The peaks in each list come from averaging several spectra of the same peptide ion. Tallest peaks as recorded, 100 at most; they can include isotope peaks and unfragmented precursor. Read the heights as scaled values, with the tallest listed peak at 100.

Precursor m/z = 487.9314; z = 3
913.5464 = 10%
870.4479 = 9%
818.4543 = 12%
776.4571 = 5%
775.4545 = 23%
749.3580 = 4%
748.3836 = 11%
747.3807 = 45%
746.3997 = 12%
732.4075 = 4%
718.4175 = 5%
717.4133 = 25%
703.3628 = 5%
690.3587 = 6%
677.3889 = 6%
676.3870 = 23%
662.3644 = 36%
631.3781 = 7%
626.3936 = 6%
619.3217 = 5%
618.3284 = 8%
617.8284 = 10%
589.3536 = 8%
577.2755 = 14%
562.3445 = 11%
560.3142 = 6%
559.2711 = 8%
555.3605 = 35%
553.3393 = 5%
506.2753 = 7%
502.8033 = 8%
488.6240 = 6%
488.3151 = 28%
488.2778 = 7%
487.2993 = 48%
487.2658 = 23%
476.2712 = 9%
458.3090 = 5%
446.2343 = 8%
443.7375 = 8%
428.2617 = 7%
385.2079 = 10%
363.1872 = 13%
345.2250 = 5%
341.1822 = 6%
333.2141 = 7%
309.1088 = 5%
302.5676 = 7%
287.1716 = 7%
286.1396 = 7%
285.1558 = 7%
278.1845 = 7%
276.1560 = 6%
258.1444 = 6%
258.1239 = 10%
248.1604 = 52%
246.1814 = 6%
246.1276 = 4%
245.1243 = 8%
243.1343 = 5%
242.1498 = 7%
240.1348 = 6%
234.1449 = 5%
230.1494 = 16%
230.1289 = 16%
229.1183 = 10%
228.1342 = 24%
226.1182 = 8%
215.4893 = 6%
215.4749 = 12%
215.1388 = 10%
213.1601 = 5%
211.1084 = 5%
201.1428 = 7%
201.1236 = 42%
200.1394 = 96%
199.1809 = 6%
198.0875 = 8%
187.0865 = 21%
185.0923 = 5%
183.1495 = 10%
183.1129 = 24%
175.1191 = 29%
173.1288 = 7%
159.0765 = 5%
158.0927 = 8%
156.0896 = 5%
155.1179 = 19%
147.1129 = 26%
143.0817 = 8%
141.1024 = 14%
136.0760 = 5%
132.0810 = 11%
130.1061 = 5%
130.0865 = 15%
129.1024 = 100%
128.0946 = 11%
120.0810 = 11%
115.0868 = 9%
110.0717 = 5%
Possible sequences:
#1 NIDDTKVSLIDTK [99%]
Molecular formula: C62H108N16O24
Theoretical neutral mass: 1460.7722 Da
Intensity explained: 36%
Residues the ladder does not order: N1-I2, T5-K6
What each peak is:
129.1024  y1-H2O
130.0865  y1-NH3
130.1061  y1-H2O iso1
147.1129  y1
200.1394  a2
201.1428  a2 iso1
211.1084  b2-NH3
228.1342  b2
230.1289  y4-NH3^2
230.1494  y2-H2O
248.1604  y2
363.1872  y3
476.2712  y4
502.8033  y9^2
560.3142  y10^2
589.3536  y5
617.8284  y11^2
618.3284  y11^2 iso1
676.3870  y6
677.3889  y6 iso1
775.4545  y7
776.4571  y7 iso1

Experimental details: The biological material was derived from Escherichia coli. Fragmentation | HCD.